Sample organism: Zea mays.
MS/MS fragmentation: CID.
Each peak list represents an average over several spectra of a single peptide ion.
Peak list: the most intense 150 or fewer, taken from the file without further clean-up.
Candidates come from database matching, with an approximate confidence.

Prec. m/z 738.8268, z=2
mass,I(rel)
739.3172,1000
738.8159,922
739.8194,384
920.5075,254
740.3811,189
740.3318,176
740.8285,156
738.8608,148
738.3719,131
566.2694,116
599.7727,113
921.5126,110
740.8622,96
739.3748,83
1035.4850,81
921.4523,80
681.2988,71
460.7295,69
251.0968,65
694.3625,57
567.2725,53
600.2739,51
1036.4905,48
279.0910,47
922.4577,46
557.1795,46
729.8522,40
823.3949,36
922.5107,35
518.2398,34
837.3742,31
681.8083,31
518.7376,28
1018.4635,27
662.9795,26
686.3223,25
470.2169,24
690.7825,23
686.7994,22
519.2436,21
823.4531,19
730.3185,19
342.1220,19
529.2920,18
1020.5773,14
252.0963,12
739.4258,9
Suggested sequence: DYYDPEKPMYR
Confidence: secure
PTMs: none
Chemical formula: C67H93N15O21S
Calculated mass: 1475.6391 Da
Intensity explained: 70%
Cleavages seen: 7 of 10
Labelled peaks: 566.2694 is y4; 694.3625 is y5; 823.3949 is y6; 460.7295 is y7++; 1035.4850 is y8; 518.2398 is y8++; 599.7727 is y9++; 681.2988 is y10++; 279.0910 is b2; 557.1795 is b4; 1018.4635 is y8-NH3; 251.0968 is a2; 730.3185 is precursor-NH3++; 738.8159 is precursor++; 342.1220 is int(DPE); 470.2169 is int(DPEK); 252.0963 is a2 13C; 518.7376 is y8++ 13C; 519.2436 is y8++ 13C2; 567.2725 is y4 13C; 600.2739 is y9++ 13C; 681.8083 is y10++ 13C; 739.3172 is precursor++ 13C; 739.8194 is precursor++ 13C2; 740.3318 is precursor++ 13C3; 1036.4905 is y8 13C